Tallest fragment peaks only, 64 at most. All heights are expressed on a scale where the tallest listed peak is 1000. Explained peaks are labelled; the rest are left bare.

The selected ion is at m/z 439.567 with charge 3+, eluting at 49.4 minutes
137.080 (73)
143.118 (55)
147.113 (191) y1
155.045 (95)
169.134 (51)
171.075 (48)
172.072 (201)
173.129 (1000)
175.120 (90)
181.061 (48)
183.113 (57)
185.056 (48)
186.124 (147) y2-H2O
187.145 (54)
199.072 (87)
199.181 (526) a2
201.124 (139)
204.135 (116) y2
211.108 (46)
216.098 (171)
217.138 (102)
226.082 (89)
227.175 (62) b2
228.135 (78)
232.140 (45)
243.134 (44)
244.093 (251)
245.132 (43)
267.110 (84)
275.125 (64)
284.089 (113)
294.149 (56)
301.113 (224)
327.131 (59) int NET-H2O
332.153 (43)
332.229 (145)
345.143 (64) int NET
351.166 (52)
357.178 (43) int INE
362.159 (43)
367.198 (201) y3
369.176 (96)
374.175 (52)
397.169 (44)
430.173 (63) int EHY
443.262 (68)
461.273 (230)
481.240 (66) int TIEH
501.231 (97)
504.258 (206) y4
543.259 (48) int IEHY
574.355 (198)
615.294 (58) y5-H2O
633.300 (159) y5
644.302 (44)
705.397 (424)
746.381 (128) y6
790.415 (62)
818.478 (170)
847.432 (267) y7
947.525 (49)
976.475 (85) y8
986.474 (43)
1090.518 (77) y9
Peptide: IINETIEHYGK, probability 0.99
Elemental formula: C59H93N15O19 | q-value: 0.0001 | From protein: Ketoreductase domain-containing protein (101736202, A0A8R1WN93) | Residues: 73-83 | Organism: Bombyx mori | Precursor neutral mass: 1315.679 Da
Probable second peptide in the scan: TVGNEIMIEGKK/3 at m/z 440.24, with b2 201.124, y3 332.229, y4 461.273, b5 501.231, y5 574.355, y6 705.397, y7 818.478, y8 947.525

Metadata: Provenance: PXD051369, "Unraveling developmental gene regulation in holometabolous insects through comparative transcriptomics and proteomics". Source species: Bombyx mori. Proteins were proteolysed with trypsin. The instrument was Orbitrap Exploris 480, and the fragmentation method was HCD.